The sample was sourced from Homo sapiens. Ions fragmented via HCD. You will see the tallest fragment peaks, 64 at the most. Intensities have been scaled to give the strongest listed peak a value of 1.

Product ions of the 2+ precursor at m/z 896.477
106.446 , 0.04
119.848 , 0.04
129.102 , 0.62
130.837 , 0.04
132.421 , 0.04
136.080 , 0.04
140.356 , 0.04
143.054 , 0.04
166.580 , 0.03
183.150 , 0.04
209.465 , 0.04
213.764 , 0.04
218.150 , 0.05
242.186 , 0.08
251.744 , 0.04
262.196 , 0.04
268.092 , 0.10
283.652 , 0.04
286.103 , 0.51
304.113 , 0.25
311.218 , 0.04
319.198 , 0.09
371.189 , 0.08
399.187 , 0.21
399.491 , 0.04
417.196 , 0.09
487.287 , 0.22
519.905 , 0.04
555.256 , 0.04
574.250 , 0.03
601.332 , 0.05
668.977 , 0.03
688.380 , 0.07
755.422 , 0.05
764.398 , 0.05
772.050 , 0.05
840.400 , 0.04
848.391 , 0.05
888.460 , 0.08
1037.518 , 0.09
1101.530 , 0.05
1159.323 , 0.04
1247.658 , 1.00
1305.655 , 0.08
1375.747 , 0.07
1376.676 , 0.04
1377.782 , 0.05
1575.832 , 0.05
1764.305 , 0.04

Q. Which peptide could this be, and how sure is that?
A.
- DTSLKPISVSYNPATAK - near certain, 99%

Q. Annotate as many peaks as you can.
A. 1247.66 [y12], 129.10 [y1-H2O], 286.10 [b3-H2O], 304.11 [b3], 487.29 [y5], 399.19 [b4-H2O], 1037.52 [y10], 417.20 [b4], 319.20 [y3], 242.19 [LK internal], 1305.66 [b12], 1375.75 [y13], 688.38 [y13²⁺], 764.40 [y7], 755.42 [b7], 218.15 [y2], 601.33 [y6]

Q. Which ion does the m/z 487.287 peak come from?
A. The ion y5 gives the peak at m/z 487.287; it corresponds to the last 5 residues (PATAK), charge 1+.

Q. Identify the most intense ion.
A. m/z 1247.658 is y12: the last 12 residues (PISVSYNPATAK), charge 1+.